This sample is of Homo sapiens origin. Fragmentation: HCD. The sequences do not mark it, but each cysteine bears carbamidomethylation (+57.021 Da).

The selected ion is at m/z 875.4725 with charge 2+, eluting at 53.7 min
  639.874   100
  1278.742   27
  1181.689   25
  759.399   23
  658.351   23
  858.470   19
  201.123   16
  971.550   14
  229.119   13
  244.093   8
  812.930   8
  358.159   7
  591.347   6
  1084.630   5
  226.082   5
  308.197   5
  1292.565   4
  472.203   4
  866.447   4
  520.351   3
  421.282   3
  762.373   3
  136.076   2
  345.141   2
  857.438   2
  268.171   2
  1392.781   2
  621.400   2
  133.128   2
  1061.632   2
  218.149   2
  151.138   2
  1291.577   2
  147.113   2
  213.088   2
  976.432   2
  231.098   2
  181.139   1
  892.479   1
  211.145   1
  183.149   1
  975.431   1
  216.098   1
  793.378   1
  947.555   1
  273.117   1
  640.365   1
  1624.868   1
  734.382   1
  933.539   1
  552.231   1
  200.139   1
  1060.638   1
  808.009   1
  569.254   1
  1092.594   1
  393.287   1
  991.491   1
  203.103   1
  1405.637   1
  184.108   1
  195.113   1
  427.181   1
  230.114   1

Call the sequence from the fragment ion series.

Precursor m/z 875.4725 at 2+ works out to 1748.930 Da neutral mass.

y series, C-terminal residue first, counted from water plus a proton (19.018):
y1 147.113: +128.095 = K
y2 218.149: +71.036 = A
y(n) 658.351: +440.202 = an unread stretch
y(n) 759.399: +101.048 = T
y(n) 858.470: +99.071 = V
y(n) 971.550: +113.080 = L/I
y(n) 1084.630: +113.080 = L/I
y(n) 1181.689: +97.059 = P
y(n) 1278.742: +97.053 = P
y(n) 1392.781: +114.039 = N
From the end of the y ladder to the whole peptide (MH+): 357.16 = an unread stretch

We read the b series from the N-terminus, starting from a proton (1.007):
b2 229.119: +228.112 = a gap that fits D + L/I, or E + V, or M + P (order open)
b3 358.159: +129.040 = E
b4 472.203: +114.044 = N
b5 569.254: +97.051 = P
b(n) 892.479: +323.225 = an unread stretch
b(n) 1092.594: +200.115 = a gap that fits L/I + S, or T + V (order open)

These steps get as far as [gap 228.112]ENPPLLVT[gap 440.202]AK, leaving the gaps open. Each L may be isoleucine.

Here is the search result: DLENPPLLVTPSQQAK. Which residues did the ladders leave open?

228.112 = DL (calculated 228.111)
440.202 = PSQQ (calculated 440.202)
Calculated mass 1748.931 Da; observed 1748.930 Da.

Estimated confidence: 99%
Annotated peaks: y1 147.113; internal PL-CO 183.149; internal PP 195.113; y2-H2O 200.139; a2 201.123; internal PL 211.145; internal SQ 216.098; y2 218.149; internal EN-H2O 226.082; b2 229.119; internal EN 244.093; internal PPL 308.197; b3 358.159; internal PPLL 421.282; b4 472.203; internal PPLLV 520.351; b5-NH3 552.231; b5 569.254; y11++ 591.347; internal PPLLVT 621.400; y12++ 639.874; y6 658.351; y7 759.399; b7-NH3 762.373; y8 858.470; b8 892.479; y9 971.550; y10 1084.630; b10 1092.594; y11 1181.689; y12 1278.742; y13 1392.781